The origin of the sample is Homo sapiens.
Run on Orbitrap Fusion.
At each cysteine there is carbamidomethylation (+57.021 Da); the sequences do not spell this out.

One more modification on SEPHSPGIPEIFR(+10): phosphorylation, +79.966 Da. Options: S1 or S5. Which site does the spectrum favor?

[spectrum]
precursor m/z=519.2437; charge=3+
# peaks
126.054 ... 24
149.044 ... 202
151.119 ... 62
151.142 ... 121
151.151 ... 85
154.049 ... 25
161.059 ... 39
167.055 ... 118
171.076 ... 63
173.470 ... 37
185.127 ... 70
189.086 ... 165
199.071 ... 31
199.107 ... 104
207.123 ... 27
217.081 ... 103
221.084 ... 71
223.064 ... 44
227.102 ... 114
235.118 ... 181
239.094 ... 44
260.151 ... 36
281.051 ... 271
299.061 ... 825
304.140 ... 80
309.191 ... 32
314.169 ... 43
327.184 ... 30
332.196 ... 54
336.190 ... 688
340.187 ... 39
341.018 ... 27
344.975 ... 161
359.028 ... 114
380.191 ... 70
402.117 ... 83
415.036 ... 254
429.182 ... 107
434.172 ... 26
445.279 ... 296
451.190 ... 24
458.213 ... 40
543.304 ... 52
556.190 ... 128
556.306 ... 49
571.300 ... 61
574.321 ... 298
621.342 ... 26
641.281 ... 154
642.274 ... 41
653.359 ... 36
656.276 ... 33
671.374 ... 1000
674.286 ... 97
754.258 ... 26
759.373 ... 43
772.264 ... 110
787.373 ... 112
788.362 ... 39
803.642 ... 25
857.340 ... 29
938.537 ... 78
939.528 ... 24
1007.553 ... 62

The site that agrees with b2 at 217.081 and b4 at 451.190 is S5 and not S1. The modification sits at S5, so the peptide is SEPHS(ph)PGIPEIFR(+10).

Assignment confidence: 99%
Annotation: 185.127 (y1) | 332.196 (y2) | 445.279 (y3) | 574.321 (y4) | 671.374 (y5) | 336.190 (y5++) | 938.537 (y8) | 217.081 (b2) | 451.190 (b4) | 772.264 (b7) | 556.306 (y4-H2O) | 653.359 (y5-H2O) | 327.184 (y5-H2O++) | 1007.553 (y9-H3PO4) | 621.342 (y11-H3PO4++) | 199.071 (b2-H2O) | 674.286 (b7-H3PO4) | 754.258 (b7-H2O) | 787.373 (b8-H3PO4) | 434.172 (b8-H2O++) | 189.086 (a2) | 199.107 (EP-CO internal) | 207.123 (PH-CO internal) | 227.102 (EP internal) | 235.118 (PH internal) | 340.187 (IPE internal) | 402.117 (PHS(ph) internal) | 556.190 (PHS(ph)PG internal) | 939.528 (y8 isotope)